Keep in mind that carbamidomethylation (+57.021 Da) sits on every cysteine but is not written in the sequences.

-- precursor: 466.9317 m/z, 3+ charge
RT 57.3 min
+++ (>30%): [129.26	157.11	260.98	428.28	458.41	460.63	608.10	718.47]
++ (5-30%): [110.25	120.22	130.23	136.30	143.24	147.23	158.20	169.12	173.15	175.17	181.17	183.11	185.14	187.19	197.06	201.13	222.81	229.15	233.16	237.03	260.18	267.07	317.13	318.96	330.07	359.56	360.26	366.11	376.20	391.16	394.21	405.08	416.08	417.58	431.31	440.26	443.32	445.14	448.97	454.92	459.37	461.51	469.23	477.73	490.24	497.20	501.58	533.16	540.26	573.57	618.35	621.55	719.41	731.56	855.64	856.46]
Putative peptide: ALMEVHPVYVLK
Posterior probability: 98%
Close rivals: none in contention
Chemical formula: C66H107N15O16S | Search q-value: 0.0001 | From protein: PrkA family serine protein kinase (BK022_07615, A0A1S1P685) | Observed mass: 1397.773 Da
Annotated peaks: 157.11: a2, 718.47: y6, 428.28: y7 2+, 129.26: y1-H2O, 608.10: y10 2+, 147.23: y1, 719.41: y6 13C, 185.14: b2, 445.14: b4, 477.73: y8 2+, 260.18: y2, 855.64: y7, 110.25: H immonium, 621.55: y5

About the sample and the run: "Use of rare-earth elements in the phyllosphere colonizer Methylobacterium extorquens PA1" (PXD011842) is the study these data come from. The biological source of the sample is Methylorubrum extorquens PA1. Sample details: strain: PA1; material: bacterial cells; setting: in planta (Arabidopsis thaliana phyllosphere). Enzyme used for proteolysis: trypsin. Instrument used: Orbitrap Fusion. Fragmentation used: HCD. Low-resolution MS/MS; allow 0.5 m/z on fragment masses.